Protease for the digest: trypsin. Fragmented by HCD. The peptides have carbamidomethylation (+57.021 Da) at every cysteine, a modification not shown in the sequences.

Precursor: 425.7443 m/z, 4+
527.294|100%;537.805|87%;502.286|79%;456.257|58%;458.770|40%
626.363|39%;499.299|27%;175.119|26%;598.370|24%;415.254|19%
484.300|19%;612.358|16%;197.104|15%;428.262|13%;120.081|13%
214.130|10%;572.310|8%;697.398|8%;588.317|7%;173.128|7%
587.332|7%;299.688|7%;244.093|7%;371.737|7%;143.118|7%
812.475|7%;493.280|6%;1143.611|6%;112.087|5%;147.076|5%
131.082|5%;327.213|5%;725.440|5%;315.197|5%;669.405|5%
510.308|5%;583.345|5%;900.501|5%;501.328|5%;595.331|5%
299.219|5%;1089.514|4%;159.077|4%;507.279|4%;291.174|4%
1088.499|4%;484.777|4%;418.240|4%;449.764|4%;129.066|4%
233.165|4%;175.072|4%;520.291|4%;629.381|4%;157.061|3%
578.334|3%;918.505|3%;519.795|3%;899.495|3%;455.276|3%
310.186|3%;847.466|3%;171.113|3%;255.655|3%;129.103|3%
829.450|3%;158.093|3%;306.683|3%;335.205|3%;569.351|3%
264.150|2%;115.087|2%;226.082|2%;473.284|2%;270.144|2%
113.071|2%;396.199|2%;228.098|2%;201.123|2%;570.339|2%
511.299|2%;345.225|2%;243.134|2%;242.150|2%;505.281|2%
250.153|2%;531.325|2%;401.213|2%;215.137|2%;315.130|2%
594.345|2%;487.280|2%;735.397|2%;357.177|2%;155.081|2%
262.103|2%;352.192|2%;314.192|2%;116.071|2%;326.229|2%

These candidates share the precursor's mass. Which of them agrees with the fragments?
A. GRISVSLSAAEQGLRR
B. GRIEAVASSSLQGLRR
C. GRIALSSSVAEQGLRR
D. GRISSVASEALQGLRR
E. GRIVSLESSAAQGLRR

Candidate B. Matched b and y ions by option: 8 for A, 16 for B, 10 for C, 7 for D and 6 for E.

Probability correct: 99%
Annotated peaks: 175.119: y1+ | 501.328: y4+ | 629.381: y5+ | 315.197: y5++ | 371.737: y6++ | 415.254: y7++ | 458.770: y8++ | 502.286: y9++ | 537.805: y10++ | 214.130: b2+ | 327.213: b3+ | 456.257: b4+ | 527.294: b5+ | 264.150: b5++ | 626.363: b6+ | 697.398: b7+ | 158.093: y1-NH3+ | 314.192: y2-NH3+ | 484.300: y4-NH3+ | 612.358: y5-NH3+ | 306.683: y5-NH3++ | 725.440: y6-NH3+ | 812.475: y7-NH3+ | 449.764: y8-H2O++ | 493.280: y9-H2O++ | 578.334: y11-H2O++ | 197.104: b2-NH3+ | 310.186: b3-NH3+ | 299.219: a3+ | 428.262: a4+ | 499.299: a5+ | 598.370: a6+ | 669.405: a7+ | 131.082: int. AS-CO | 143.118: int. AV-CO | 147.076: int. SS-CO | 157.061: int. SS-H2O | 159.077: int. AS | 171.113: int. AV | 173.128: int. SL-CO | 175.072: int. SS | 201.123: int. SL | 215.137: int. IE-CO | 242.150: int. LQ | 243.134: int. IE | 244.093: int. SSS-H2O | 262.103: int. SSS | 455.276: int. QGLR | 112.087: R-NH3 immonium